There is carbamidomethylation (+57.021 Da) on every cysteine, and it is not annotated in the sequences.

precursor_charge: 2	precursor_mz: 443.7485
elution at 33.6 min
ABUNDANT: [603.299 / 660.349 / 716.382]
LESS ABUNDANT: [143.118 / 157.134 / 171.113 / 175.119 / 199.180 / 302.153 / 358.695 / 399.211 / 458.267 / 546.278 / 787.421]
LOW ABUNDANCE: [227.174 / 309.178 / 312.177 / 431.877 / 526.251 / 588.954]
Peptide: VALGFSHR - 0.99
Elemental formula: C40H63N13O10
Monoisotopic mass: 885.4821 Da
Matched intensity: 77%
From protein: SNF1-related protein kinase regulatory subunit beta-3 (KINB3, Q9ZUU8)
Position in protein: 85-92
Taxon: Arabidopsis thaliana
Order not shown by the fragments: none
Peak annotations:
  143.118 a2
  171.113 b2
  175.119 y1
  302.153 y5^2
  312.177 y2
  358.695 y6^2
  399.211 y3
  546.278 y4
  603.299 y5
  716.382 y6
  787.421 y7

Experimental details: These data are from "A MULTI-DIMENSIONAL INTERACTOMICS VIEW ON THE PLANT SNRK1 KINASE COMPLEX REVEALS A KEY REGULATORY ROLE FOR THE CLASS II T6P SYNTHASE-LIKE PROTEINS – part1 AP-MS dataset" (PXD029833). The sample derives from Arabidopsis thaliana. Digestion was done with trypsin.